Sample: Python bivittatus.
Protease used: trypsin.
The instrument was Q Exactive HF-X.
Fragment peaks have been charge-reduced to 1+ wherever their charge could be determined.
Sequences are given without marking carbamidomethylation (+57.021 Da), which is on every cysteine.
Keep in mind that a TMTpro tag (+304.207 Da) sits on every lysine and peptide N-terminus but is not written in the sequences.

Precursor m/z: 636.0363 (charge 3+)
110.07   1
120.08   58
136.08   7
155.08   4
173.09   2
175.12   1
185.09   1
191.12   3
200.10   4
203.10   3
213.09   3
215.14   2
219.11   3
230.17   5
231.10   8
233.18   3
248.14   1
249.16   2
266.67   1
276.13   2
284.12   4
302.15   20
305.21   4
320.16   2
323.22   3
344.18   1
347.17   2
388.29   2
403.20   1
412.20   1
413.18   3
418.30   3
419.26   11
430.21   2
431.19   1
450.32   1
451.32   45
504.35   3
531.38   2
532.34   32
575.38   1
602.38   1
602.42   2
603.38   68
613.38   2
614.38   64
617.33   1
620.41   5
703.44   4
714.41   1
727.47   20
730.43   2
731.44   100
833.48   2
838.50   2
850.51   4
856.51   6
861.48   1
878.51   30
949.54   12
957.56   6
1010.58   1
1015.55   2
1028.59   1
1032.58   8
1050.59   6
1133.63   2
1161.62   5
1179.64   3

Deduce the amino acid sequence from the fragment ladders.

The precursor is at m/z 636.0363, its charge is 3+, and its neutral mass is 1905.087 Da.

The y ladder begins at 19.018 (water plus a proton) and is read from the C-terminus:
y1 451.32: +432.30 = K(+304.21)
y2 614.38: +163.06 = Y
y3 727.47: +113.09 = L/I
y4 856.51: +129.04 = E
y5 957.56: +101.05 = T
y6 1028.59: +71.03 = A
Delta mass, final y ion to intact peptide (MH+): 877.50 = an unresolved gap

In the b series, reading runs from the N-terminus and begins at a proton (1.007):
b1 419.26: +418.25 = N with the terminal +304.21
b2 532.34: +113.08 = L/I
b3 603.38: +71.04 = A
b4 731.44: +128.06 = Q
b5 878.51: +147.07 = F
b6 949.54: +71.03 = A
b7 1050.59: +101.05 = T
b8 1179.64: +129.05 = E
Step from the final b ion to the whole peptide (MH+ - H2O): 708.44 = an unresolved gap

NIAQFATELYK matches; calculated mass 1905.086 Da. Note that the steps do not separate L from I.

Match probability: 0.99
Identified fragments: 731.44: b(4); 603.38: b(3); 614.38: y(2); 120.08: F immonium; 451.32: y(1); 532.34: b(2); 878.51: b(5); 302.15: FAT-H2O internal; 727.47: y(3); 949.54: b(6); 419.26: b(1); 1032.58: b(7)-H2O; 231.10: TE internal; 136.08: Y immonium; 957.56: y(5); 856.51: y(4); 1050.59: b(7); 1161.62: b(8)-H2O; 850.51: a(5); 703.44: a(4); 155.08: AT-H2O internal; 305.21: whole tag; 200.10: AQ internal; 504.35: a(2); 203.10: TE-CO internal; 1179.64: b(8); 191.12: FA-CO internal; 213.09: TE-H2O internal; 219.11: FA internal; 173.09: AT internal; 320.16: FAT internal; 838.50: y(4)-H2O; 276.13: QF internal; 347.17: AQF internal; 1028.59: y(6); 248.14: QF-CO internal; 861.48: b(5)-NH3; 344.18: TEL internal; 575.38: a(3); 1010.58: y(6)-H2O; 714.41: b(4)-NH3